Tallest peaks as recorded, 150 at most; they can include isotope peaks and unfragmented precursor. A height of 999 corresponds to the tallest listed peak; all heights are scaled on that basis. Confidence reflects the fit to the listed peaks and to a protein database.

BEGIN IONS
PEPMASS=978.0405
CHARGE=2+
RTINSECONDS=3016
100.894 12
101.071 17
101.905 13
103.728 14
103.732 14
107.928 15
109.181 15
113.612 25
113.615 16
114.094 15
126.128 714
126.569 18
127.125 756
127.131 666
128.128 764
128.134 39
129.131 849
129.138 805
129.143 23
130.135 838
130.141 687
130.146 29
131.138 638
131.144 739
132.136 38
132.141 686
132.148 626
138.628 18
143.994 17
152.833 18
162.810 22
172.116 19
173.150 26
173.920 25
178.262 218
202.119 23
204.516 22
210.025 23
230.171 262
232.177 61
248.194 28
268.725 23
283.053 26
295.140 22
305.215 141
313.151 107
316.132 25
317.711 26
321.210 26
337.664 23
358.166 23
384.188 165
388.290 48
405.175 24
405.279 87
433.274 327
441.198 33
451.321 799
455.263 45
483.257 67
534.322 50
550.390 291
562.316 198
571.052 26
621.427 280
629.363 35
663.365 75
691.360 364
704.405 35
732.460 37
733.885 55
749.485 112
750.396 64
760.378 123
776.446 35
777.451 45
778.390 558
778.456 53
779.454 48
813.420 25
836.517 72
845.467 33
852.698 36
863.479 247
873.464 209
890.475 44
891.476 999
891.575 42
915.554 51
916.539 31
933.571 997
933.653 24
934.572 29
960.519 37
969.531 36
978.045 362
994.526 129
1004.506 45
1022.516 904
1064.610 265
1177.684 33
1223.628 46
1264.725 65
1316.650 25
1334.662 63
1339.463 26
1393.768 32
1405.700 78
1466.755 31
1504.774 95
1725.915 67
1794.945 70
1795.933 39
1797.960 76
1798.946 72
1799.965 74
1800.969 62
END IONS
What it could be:
1. [+304.2071]-QEESLMPSQAVK[+304.2071] | 99%
Modified residues: a TMTpro tag on the N-terminus and a TMTpro tag on K12; Chemical formula: C72[13C]14H145N17[15N]4O27S; Calculated mass: 1954.0691 Da; Precursor mass error: -1.3 ppm; Cleavages seen: 11 of 11; Taxon: Mus musculus; Measured neutral mass: 1954.066 Da
Peak identities:
101.07	imm. Q
126.13	reporter
127.13	reporter
127.13	reporter
128.13	reporter
128.13	reporter
129.13	reporter
129.14	reporter
129.14	reporter
130.14	reporter
130.14	reporter
130.15	reporter
131.14	reporter
131.14	reporter
132.14	reporter
132.14	reporter
132.15	reporter
295.14	internal-PSQ-H2O
305.22	cleaved tag
313.15	internal-PSQ
316.13	internal-MPS
384.19	internal-PSQA
405.28	a1+
433.27	b1+
451.32	y1+
483.26	internal-PSQAV
534.32	a2+
550.39	y2+
562.32	b2+
621.43	y3+
663.37	a3+
691.36	b3+
732.46	y4-NH3+
749.49	y4+
750.40	a4+
760.38	b4-H2O+
778.39	b4+
836.52	y5+
863.48	a5+
873.46	b5-H2O+
891.48	b5+
915.55	y6-H2O+
916.54	y6-NH3+
933.57	y6+
934.57	y6+ M+1
969.53	precursor-NH3++
978.05	precursor++
994.53	a6+
1004.51	b6-H2O+
1022.52	b6+
1064.61	y7+
1264.73	y9+
1316.65	b9-H2O+
1334.66	b9+
1393.77	y10+
1405.70	b10+
1504.77	b11+

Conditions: The material is from Mus musculus. Recorded for this sample: material: heart. The peptides result from digestion with trypsin. The spectra come from Orbitrap Fusion Lumos, and fragmentation was by HCD.